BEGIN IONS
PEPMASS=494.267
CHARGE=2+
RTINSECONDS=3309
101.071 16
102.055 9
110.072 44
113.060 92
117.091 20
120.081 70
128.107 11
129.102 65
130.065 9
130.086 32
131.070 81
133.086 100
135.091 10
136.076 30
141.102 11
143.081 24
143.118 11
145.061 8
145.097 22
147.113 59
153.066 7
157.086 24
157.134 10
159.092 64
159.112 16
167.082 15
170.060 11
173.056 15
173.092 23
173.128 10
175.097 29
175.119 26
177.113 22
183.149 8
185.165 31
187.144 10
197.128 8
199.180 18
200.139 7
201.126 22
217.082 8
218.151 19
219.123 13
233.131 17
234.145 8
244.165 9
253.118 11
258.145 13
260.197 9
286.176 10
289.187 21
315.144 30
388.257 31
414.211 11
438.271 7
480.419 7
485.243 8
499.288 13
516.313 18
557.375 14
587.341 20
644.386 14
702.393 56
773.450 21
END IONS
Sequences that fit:
1. DGIWQVAAK | 0.99
Modifications: none | Elemental formula: C45H70N12O13 | Share of listed intensity explained: 32% | Bond coverage: 7 of 8 | Organism: Drosophila melanogaster | Residues the ladder does not order: D1-G2
Peak identities:
ion	m/z
immonium Q	101.071
y1-H2O	129.102
y1-NH3	130.086
a2	145.061
y1	147.113
immonium W	159.092
b2	173.056
y2-H2O	200.139
y2-NH3	201.126
y2	218.151
a3	258.145
y3	289.187
y4	388.257
int(WQV)	414.211
y5-NH3	499.288
y5	516.313
y6	702.393

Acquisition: Species of origin: Drosophila melanogaster. The peptides result from digestion with trypsin. Spectra were acquired by HCD fragmentation; the instrument was Q Exactive.